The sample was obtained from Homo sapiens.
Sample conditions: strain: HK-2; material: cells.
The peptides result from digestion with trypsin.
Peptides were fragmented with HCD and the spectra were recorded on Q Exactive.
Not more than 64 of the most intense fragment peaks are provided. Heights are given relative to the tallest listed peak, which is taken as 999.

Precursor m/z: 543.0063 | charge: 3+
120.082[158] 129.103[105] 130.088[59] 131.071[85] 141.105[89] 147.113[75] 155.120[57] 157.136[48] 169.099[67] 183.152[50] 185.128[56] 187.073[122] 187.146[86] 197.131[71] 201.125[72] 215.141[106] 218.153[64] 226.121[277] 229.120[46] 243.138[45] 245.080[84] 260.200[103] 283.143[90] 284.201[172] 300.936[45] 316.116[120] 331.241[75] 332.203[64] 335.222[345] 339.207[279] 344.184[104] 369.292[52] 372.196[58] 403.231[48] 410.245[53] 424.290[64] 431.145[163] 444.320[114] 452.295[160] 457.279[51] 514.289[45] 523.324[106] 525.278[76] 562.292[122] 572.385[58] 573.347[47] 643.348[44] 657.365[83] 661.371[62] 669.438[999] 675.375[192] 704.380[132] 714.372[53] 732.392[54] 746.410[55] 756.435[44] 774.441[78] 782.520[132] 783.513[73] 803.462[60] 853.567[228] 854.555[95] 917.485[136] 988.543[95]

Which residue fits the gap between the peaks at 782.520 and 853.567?
Observed 71.047, residue mass 71.037, matched to alanine (A).

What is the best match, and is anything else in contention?
  ITELFAVALPQLLAK | near certain, 99%

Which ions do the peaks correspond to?
y6 669.44; y6^2 335.22; int LPQ 339.21; int PQ 226.12; y8 853.57; b6 675.38; int VAL 284.20; int LPQL 452.30; imm. F 120.08; y7 782.52; y4 444.32; b2 215.14; y1-18 129.10; b3 344.18; a2 187.15; b6-18 657.37; b7 774.44; y3 331.24; y1 147.11; y2-17 201.13; b2-18 197.13; y2 218.15; y1-17 130.09; y5 572.39; int ALPQ 410.25; b4 457.28; int EL 243.14; b7-18 756.44

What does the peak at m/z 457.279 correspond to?
Peak at m/z 457.279, assigned b4: the first 4 residues (ITEL), charge 1+.

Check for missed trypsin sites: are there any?
No missed sites.

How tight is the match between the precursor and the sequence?
Error +13.2 ppm vs. calculated m/z 542.9992.